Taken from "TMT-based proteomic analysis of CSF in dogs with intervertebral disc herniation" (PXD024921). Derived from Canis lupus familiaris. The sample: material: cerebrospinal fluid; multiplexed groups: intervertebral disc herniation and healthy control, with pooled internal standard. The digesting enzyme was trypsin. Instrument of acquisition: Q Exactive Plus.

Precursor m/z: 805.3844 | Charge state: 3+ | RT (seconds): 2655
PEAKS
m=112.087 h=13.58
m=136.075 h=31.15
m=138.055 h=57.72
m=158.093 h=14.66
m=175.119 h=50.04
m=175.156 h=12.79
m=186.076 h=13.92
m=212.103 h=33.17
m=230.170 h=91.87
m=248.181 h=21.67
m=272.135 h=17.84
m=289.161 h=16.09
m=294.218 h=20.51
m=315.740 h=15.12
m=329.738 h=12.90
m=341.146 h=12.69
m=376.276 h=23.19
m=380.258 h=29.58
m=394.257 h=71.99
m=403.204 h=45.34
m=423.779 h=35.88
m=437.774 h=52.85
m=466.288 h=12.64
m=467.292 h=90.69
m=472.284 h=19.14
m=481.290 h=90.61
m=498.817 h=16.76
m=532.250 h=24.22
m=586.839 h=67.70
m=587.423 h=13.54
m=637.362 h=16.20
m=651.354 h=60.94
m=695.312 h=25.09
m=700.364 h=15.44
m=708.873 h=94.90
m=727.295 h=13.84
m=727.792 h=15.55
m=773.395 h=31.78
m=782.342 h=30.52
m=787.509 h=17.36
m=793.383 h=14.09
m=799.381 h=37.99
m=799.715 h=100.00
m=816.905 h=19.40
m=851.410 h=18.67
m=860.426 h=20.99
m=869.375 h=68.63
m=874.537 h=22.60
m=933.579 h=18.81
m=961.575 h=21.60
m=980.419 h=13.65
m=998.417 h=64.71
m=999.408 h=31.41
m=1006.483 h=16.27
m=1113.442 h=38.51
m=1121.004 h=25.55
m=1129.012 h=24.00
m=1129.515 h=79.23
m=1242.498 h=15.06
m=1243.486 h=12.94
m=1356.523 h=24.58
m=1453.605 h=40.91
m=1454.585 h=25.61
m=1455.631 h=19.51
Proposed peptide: (tmt)-K(tmt)AESSPNEDESSYENNR
ID confidence: 99%
Modified residues: a TMT 6/10/11-plex tag on the N-terminus and a TMT 6/10/11-plex tag on K1
Formula: C93[13C]8H158N26[15N]2O40
Theoretical neutral mass: 2413.1399 Da
Intensity explained: 71%
Bond coverage: 16 of 16
Organism: Canis lupus
Observed mass: 2413.131 Da
Peak annotations:
| m/z | ion |
|---|---|
| 112.09 | immonium R-NH3 |
| 136.08 | immonium Y |
| 158.09 | y1-NH3 |
| 175.12 | y1 |
| 212.10 | internal PN |
| 230.17 | whole tag |
| 272.14 | y2-NH3 |
| 289.16 | y2 |
| 294.22 | b1++ |
| 329.74 | b2++ |
| 341.15 | internal PNE |
| 394.26 | b3++ |
| 403.20 | y3 |
| 437.77 | b4++ |
| 472.28 | b5-H2O++ |
| 481.29 | b5++ |
| 532.25 | y4 |
| 586.84 | b7++ |
| 587.42 | b1 |
| 651.35 | b8++ |
| 695.31 | y5 |
| 700.36 | b9-NH3++ |
| 708.87 | b9++ |
| 727.30 | y12++ |
| 727.79 | y12++ M+1 |
| 773.40 | b10++ |
| 782.34 | y6 |
| 787.51 | b3 |
| 799.38 | precursor-H2O+++ |
| 799.72 | precursor-NH3+++ |
| 816.91 | b11++ |
| 851.41 | b12-H2O++ |
| 860.43 | b12++ |
| 869.38 | y7 |
| 874.54 | b4 |
| 933.58 | a5 |
| 961.58 | b5 |
| 980.42 | y8-H2O |
| 998.42 | y8 |
| 1006.48 | b14++ |
| 1113.44 | y9 |
| 1242.50 | y10 |
| 1356.52 | y11 |